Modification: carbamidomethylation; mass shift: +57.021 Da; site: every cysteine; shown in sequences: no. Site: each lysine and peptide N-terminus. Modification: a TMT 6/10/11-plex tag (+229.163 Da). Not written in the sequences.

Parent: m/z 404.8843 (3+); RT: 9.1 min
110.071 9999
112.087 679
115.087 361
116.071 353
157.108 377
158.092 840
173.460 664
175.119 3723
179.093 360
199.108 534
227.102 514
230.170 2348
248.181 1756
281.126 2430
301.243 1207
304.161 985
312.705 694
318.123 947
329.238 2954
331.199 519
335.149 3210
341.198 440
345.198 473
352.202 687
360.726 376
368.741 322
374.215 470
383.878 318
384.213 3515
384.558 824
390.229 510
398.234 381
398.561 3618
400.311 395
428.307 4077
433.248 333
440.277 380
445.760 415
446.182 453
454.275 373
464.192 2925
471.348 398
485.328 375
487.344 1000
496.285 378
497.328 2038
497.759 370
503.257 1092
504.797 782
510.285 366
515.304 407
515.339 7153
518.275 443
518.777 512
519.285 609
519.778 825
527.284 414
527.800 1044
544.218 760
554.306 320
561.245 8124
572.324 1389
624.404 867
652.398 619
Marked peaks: y(1) +R (175.12) | y(2) +C (335.15) | y(3) +E (464.19) | y(4) +P (561.25) | y(4)²⁺ (281.13) | b(1) +V (329.24) | b(2) +V (428.31) | b(3) +S (515.34) | b(4) +H (652.40) | y(1)-H2O (157.11) | y(1)-NH3 (158.09) | y(2)-NH3 (318.12) | y(3)-H2O (446.18) | y(4)-NH3 (544.22) | b(3)-H2O (497.33) | a(1) (301.24) | a(2) (400.31) | a(3) (487.34) | a(4) (624.40) | int(PE-CO) (199.11) | int(PE) (227.10) | imm(H) (110.07) | imm(R-NH3) (112.09) | cleaved tag (230.17)
Plausible peptides:
1. VVSHPECR	99%
Modifications: only the fixed ones
Molecular formula: C48[13C]4H86N15[15N]O15S
Theoretical neutral mass: 1211.6284 Da
Precursor error: +2.2 ppm
Explained intensity: 67%
Bonds covered: 7 of 7
Protein: Rac GTPase-activating protein 1 (RACGAP1, Q9H0H5)
Location: 321-328
Neutral mass: 1211.631 Da
Order not fixed by the main ion series: none

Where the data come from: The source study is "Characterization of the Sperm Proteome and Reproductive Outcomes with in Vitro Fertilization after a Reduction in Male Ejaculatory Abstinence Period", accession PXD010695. The sample was obtained from Homo sapiens. Proteolytic enzyme: trypsin. Mass spectrometer Orbitrap Fusion, fragmentation HCD.